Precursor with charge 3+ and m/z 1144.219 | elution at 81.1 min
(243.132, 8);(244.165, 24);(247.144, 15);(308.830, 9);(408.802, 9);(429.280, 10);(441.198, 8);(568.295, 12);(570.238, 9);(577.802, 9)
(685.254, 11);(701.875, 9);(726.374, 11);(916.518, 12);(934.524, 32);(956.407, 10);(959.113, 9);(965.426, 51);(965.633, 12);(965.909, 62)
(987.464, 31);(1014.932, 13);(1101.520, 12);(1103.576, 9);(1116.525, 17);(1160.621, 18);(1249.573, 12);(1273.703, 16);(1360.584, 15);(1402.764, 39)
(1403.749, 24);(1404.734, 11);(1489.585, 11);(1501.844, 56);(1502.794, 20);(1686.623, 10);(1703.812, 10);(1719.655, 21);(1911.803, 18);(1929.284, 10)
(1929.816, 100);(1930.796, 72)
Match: VFFGLLKEPEIEVPLDDEDEEGENEEGKPK - fairly high, 90%
Elemental formula: C152H232N34O56 | Explained intensity: 62% | Backbone bonds with an ion: 12 of 29 | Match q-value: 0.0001 | Protein match: Transcription initiation factor TFIID subunit 5 (Taf5, Q8C092) | Residues the ladder does not order: V1-F2, F3-E8, P9-E10, P14-L15, D16-E18, D19-E20, G22-E26, G27-K28, P29-K30
Fragment matches: 243.132 EI internal, 244.165 y2, 247.144 b2, 429.280 y4, 441.198 PLDD internal, 568.295 PEIEV internal, 570.238 PLDDE internal, 701.875 b12++, 916.518 b8-H2O, 934.524 b8, 956.407 y17-H2O++, 965.426 y17++, 987.464 y9, 1014.932 y18++, 1116.525 y10, 1160.621 b10, 1273.703 b11, 1360.584 y12, 1402.764 b12, 1501.844 b13, 1719.655 y15, 1911.803 y17-H2O, 1929.816 y17

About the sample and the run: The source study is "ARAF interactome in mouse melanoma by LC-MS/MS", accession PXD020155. The sample material stems from Mus musculus. The sample: strain: NRAS-mutated mouse melanoma cells; material: cultured melanoma cells; medium: HAM F-12 with 10% fetal bovine serum; extract: anti-ARAF immunoprecipitation, on-bead tryptic digest. The digest was prepared with trypsin. Instrument = Q Exactive HF-X; fragmentation = HCD.